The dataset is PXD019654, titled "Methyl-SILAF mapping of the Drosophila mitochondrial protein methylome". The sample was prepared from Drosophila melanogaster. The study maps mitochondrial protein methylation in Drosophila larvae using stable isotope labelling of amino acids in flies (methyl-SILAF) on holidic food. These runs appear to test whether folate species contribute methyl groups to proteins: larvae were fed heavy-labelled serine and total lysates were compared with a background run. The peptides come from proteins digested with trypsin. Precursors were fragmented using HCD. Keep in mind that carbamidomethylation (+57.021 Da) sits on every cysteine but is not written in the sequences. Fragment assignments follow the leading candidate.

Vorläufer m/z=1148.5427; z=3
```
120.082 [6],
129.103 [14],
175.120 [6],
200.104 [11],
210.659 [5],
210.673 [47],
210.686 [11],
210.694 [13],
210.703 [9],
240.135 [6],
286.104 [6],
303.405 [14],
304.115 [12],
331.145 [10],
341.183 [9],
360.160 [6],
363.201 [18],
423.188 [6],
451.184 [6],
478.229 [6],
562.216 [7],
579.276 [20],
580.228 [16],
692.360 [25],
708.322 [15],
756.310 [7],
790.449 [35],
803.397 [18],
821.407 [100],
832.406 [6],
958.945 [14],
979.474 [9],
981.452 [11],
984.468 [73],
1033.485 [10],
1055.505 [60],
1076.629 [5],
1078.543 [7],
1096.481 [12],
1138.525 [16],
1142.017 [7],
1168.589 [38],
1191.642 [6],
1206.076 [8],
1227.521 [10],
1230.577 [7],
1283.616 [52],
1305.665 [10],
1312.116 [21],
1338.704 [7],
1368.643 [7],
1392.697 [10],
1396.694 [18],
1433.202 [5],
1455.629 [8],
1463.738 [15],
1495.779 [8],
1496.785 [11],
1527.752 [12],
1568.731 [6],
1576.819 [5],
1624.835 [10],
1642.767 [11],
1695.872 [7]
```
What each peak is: 175.120 y1; 363.201 y3; 478.229 y4; 579.276 y5; 692.360 y6; 984.468 y8; 1055.505 y9; 1168.589 y10; 1283.616 y11; 1396.694 y12; 1527.752 y13; 1642.767 y14; 1142.017 y20++; 1206.076 y21++; 1368.643 y24++; 304.115 b3; 451.184 b4; 580.228 b5; 708.322 b6; 821.407 b7; 1033.485 b9; 958.945 b17++; 1138.525 b20++; 1230.577 b22++; 1312.116 b23++; 286.104 b3-H2O; 562.216 b5-H2O; 803.397 b7-H2O; 423.188 a4; 341.183 internal-PDK; 360.160 internal-LDM; 120.082 immonium F
Leading candidate: TSDFEKLPDKPGDEELDMLDLAYELTDTSR 99%
Modified residues: none
Error: +2.6 ppm
Share of listed intensity explained: 64%
Bonds covered: 20 of 29
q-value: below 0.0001
Taxon: Drosophila melanogaster
Residues the ladder does not order: T1-D3, P8-D9, P11-L16, T28-S29